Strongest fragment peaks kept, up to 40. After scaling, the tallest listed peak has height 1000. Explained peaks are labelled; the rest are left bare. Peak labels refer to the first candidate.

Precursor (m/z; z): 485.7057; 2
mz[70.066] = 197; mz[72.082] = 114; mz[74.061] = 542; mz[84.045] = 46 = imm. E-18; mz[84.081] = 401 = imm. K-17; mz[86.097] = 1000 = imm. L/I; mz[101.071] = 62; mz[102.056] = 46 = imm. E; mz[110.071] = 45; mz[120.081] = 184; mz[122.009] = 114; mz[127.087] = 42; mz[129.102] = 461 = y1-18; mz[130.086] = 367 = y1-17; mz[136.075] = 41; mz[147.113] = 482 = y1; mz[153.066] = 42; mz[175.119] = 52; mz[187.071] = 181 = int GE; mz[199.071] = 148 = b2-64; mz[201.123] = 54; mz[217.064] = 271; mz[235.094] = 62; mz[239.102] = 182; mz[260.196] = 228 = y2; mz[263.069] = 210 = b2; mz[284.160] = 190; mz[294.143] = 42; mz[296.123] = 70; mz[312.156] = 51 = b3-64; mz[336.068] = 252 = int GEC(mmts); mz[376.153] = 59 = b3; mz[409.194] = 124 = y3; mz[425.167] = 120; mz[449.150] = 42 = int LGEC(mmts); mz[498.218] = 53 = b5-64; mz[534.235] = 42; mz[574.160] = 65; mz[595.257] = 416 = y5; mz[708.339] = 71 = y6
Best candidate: M(ox)DLGEC(mmts)LK
Assignment confidence: firm, 99%
Modified residues: oxidation on M1 and methylthio (MMTS) blocking on C6 | Elemental formula: C38H67N9O14S3 | Precursor error: -0.1 ppm | Explained intensity: 65% | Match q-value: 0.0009 | Protein match: Putative RNA-binding protein Luc7-like 2 (LUC7L2, Q9Y383) | Organism: Homo sapiens

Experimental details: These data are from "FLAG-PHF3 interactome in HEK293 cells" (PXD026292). Source organism: Homo sapiens. The study identifies PHF3 as a reader of the phosphorylated RNA polymerase II C-terminal domain and a regulator of transcription and mRNA stability. This dataset maps the PHF3 interactome: FLAG-tagged PHF3 was transiently expressed in HEK293T cells and immunoprecipitated with anti-FLAG beads, with empty-vector immunoprecipitations as controls, across several independent experiments. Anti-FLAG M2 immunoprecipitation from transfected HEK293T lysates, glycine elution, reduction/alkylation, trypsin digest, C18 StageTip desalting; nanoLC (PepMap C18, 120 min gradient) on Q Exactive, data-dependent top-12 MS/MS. The digesting enzyme was trypsin. Setup: Q Exactive, HCD.